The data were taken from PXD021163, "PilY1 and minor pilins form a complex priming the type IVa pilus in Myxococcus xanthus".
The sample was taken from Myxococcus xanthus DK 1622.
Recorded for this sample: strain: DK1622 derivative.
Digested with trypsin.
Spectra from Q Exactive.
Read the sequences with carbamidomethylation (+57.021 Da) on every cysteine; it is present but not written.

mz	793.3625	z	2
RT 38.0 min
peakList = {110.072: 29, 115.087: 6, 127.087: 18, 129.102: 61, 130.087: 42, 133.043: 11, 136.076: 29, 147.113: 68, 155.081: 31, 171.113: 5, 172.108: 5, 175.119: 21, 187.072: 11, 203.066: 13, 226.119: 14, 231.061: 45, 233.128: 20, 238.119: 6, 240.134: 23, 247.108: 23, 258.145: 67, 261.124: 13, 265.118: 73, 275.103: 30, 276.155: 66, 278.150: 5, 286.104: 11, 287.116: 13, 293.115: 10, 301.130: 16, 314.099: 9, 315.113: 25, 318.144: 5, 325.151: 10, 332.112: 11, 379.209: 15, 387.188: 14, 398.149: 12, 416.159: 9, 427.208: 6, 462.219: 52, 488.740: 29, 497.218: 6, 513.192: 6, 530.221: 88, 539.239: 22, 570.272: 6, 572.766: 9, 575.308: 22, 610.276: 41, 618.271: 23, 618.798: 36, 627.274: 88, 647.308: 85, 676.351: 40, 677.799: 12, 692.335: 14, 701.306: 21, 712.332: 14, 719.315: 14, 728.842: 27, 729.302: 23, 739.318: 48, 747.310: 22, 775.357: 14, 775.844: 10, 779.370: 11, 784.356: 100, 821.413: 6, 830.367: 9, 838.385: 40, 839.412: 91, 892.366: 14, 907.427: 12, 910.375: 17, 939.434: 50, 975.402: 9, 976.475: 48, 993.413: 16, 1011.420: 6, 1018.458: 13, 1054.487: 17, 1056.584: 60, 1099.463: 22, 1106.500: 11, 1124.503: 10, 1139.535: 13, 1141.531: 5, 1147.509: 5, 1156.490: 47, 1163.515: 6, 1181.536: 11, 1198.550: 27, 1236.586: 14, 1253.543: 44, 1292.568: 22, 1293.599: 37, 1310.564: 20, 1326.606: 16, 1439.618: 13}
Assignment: EYGPYHYTLGEEK
Reliability: 99%
Competing matches: nothing close
Elemental formula: C73H100N16O24 | Share of listed intensity explained: 56% | Cleavages seen: 12 of 12 | Neutral mass: 1584.710 Da | Stretches of unproven order: none
Peak identities:
  784.356 precursor-H2O++
  839.412 y7
  647.308 y11++
  265.118 a2
  147.113 y1
  258.145 y2-H2O
  276.155 y2
  129.102 y1-H2O
  462.219 y4
  976.475 y8
  130.087 y1-NH3
  676.351 y6
  1293.599 y11
  618.798 y10++
  155.081 int. GP
  275.103 b2-H2O
  110.072 imm. H
  136.076 imm. Y
  488.740 y8++
  728.842 y12++
  729.302 b6-H2O
  575.308 y5
  1292.568 b11-H2O
  747.310 b6
  233.128 int. PY-CO
  1310.564 b11
  127.087 int. GP-CO
  910.375 b7
  993.413 b8-H2O
  301.130 int. YH
  892.366 b7-H2O
  719.315 a6
  1236.586 y10
  387.188 y3-H2O
  261.124 int. PY
  1139.535 y9
  1439.618 b12
  187.072 int. GE
  1106.500 b9-H2O
  1181.536 b10
  293.115 b2
  1124.503 b9
  1011.420 b8
  570.272 y9++
  1163.515 b10-H2O
  318.144 int. YGP
  171.113 int. LG